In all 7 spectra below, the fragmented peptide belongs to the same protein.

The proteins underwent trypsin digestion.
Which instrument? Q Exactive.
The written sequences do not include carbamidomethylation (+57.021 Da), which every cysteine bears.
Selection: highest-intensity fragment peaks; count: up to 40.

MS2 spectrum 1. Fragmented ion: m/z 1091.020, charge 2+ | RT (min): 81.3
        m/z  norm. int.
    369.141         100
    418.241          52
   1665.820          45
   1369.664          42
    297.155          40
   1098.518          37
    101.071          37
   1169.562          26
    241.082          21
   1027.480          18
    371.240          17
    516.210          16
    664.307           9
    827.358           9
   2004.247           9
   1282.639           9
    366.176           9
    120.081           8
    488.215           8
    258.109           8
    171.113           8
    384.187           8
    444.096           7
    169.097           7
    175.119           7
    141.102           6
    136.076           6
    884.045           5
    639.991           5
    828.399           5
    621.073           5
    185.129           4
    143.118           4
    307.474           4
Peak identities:
b3: 369.141
y4: 418.241
y16: 1665.820
y13: 1369.664
internal PAQ: 297.155
y10: 1098.518
imm(Q): 101.071
y11: 1169.562
b2: 241.082
y9: 1027.480
b4: 516.210
y6: 664.307
y7: 827.358
y12: 1282.639
imm(F): 120.081
a4: 488.215
internal EQ: 258.109
internal PAQS: 384.187
internal PA: 169.097
y1: 175.119
internal PA-CO: 141.102
imm(Y): 136.076
internal LA: 185.129
Top candidate: [Gln->pyro-Glu]-QEQFPAQSLAASLYMDSGVR
ID confidence: confident, 99%

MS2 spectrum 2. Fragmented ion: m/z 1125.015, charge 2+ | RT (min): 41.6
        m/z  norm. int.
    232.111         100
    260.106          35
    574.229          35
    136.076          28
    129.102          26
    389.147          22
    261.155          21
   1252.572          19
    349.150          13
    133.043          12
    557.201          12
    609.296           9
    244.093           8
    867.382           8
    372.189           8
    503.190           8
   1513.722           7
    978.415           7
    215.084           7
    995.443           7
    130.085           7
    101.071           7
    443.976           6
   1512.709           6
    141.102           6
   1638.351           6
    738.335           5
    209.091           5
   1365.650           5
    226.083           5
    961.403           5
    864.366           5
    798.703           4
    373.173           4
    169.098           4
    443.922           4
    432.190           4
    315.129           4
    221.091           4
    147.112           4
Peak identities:
a2: 232.111
b2: 260.106
b5: 574.229
imm(Y): 136.076
y1-H2O: 129.102
b3: 389.147
y2: 261.155
y10: 1252.572
internal NAY: 349.150
a1: 133.043
b5-NH3: 557.201
y5: 609.296
internal EN: 244.093
y7: 867.382
y3-NH3: 372.189
b4: 503.190
y12 13C: 1513.722
y8-NH3: 978.415
y8: 995.443
y1-NH3: 130.085
imm(Q): 101.071
y12: 1512.709
y6: 738.335
y11: 1365.650
internal EN-H2O: 226.083
internal ENA: 315.129
internal GY: 221.091
y1: 147.112
Top candidate: CVENAYFIKEQEEGYQNK
ID confidence: confident, 99%

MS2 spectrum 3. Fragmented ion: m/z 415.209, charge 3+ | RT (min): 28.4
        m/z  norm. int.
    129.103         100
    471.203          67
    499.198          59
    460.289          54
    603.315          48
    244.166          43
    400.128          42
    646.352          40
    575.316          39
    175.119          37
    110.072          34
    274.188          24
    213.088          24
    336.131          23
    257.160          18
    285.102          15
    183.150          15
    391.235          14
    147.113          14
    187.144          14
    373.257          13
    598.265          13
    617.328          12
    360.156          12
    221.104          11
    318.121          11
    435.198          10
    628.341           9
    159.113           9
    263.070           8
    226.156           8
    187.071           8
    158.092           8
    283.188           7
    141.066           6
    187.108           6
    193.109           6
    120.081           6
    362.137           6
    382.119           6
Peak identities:
a4: 471.203
b4: 499.198
y4: 460.289
b3: 400.128
y6: 646.352
y5: 575.316
y1: 175.119
imm(H): 110.072
y2: 274.188
b3-CH4SO: 336.131
y2-NH3: 257.160
b2: 285.102
y3: 373.257
b5: 598.265
b2-CH4SO: 221.104
b4-CH4SO: 435.198
y6-H2O: 628.341
internal SV-CO: 159.113
internal M[Oxidation]D: 263.070
internal AD: 187.071
y1-NH3: 158.092
internal SV: 187.108
internal M[Oxidation]DV: 362.137
b3-H2O: 382.119
Top candidate: HM[Oxidation]DVVADSVVR
ID confidence: confident, 99%

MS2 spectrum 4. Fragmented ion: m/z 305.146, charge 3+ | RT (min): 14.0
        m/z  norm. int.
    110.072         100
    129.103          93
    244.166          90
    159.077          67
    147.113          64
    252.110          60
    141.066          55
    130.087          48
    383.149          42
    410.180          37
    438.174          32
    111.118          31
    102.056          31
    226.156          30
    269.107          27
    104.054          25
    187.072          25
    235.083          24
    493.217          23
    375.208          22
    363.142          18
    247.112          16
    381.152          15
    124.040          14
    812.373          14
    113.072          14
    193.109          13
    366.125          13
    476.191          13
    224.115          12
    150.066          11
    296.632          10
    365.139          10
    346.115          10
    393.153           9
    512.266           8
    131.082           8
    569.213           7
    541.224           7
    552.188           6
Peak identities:
imm(H): 110.072
y1-H2O: 129.103
y2: 244.166
b2: 159.077
y1: 147.113
internal NH: 252.110
b2-H2O: 141.066
y1-NH3: 130.087
internal NHM: 383.149
internal GENH: 438.174
imm(E): 102.056
y2-H2O: 226.156
internal HM: 269.107
imm(M): 104.054
internal GE: 187.072
y3: 375.208
internal ENH-H2O: 363.142
internal ENH: 381.152
y7: 812.373
internal NH-CO: 224.115
y4: 512.266
a2: 131.082
Top candidate: TGENHMPK
ID confidence: confident, 99%

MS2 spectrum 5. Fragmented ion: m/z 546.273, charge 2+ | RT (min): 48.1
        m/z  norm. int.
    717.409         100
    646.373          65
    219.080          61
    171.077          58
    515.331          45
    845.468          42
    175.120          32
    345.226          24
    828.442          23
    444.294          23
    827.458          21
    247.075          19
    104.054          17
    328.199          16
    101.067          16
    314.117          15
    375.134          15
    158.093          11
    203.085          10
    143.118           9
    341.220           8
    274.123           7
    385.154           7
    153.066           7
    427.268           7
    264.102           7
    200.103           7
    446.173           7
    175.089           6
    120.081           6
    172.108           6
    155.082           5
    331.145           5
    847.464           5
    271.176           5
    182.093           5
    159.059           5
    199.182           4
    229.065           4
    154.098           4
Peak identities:
y7: 717.409
y6: 646.373
a2: 219.080
y5: 515.331
y8: 845.468
y1: 175.120
y3: 345.226
y8-NH3: 828.442
y4: 444.294
b2: 247.075
imm(M): 104.054
y3-NH3: 328.199
b3: 375.134
y1-NH3: 158.093
internal AM: 203.085
internal AVGL: 341.220
internal AMA: 274.123
y4-NH3: 427.268
internal QA: 200.103
b4: 446.173
internal AM-CO: 175.089
internal QA-CO: 172.108
internal MQA: 331.145
y2-NH3: 271.176
b2-H2O: 229.065
Top candidate: DMQAMAVGLR
ID confidence: confident, 99%

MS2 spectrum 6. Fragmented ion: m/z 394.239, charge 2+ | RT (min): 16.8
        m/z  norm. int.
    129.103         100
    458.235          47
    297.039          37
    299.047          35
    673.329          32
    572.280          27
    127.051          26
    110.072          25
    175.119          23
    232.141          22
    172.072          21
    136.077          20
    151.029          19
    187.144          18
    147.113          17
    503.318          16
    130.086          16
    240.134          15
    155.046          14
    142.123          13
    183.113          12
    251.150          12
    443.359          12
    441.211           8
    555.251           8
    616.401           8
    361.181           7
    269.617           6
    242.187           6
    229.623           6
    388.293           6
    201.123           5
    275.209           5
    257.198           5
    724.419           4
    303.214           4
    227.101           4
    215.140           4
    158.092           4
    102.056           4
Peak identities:
y1-H2O: 129.103
b2: 172.072
y1: 147.113
y4: 503.318
y1-NH3: 130.086
b2-NH3: 155.046
y5: 616.401
y3: 388.293
y2: 275.209
y2-H2O: 257.198
Top candidate: GNIDLKK
ID confidence: confident, 99%
Probably mixed in: ITNPEGR/2 at m/z 393.71, with y1 175.119, b2 215.140, y2 232.141, y3 361.181, y4 458.235, y5 572.280, y6 673.329

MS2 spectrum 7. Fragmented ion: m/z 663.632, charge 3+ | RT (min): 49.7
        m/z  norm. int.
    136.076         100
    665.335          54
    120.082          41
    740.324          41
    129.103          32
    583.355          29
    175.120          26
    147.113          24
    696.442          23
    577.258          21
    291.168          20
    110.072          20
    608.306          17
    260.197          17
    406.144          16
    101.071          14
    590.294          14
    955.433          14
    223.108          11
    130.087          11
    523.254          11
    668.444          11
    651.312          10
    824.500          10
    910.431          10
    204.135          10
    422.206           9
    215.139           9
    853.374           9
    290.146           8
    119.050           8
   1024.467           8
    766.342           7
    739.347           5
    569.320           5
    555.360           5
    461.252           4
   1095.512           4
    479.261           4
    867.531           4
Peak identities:
imm(Y): 136.076
imm(F): 120.082
y1-H2O: 129.103
y1: 147.113
y3: 291.168
imm(H): 110.072
b5: 608.306
b5-H2O: 590.294
b8-H2O: 955.433
y1-NH3: 130.087
y5: 523.254
y7: 651.312
y2: 204.135
y4: 422.206
a2: 215.139
y9: 853.374
y8: 766.342
b6: 739.347
b4-H2O: 461.252
b4: 479.261
Top candidate: EIVHEMFSYSDGATMSGK
ID confidence: confident, 99%
Probably mixed in: LRELAIQAANGIYSAEDR/3 at m/z 664.02, with y1 175.120, y2 290.146, y5 577.258, b5 583.355, b6 696.442, y6 740.324, b7 824.500, y8 910.431, y9 1024.467, y10 1095.512

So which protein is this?
Tyrosine phenol-lyase (tpl, A0A0B7GY79, Treponema phagedenis).

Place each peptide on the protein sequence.
GNIDLKK (162-168), CVENAYFIKEQEEGYQNK (224-241), EIVHEMFSYSDGATMSGK (245-262), DMQAMAVGLR (304-313), QEQFPAQSLAASLYMDSGVR (364-383), TGENHMPK (398-405), HMDVVADSVVR (422-432).

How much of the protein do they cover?
20%, that is 92 of 463 residues.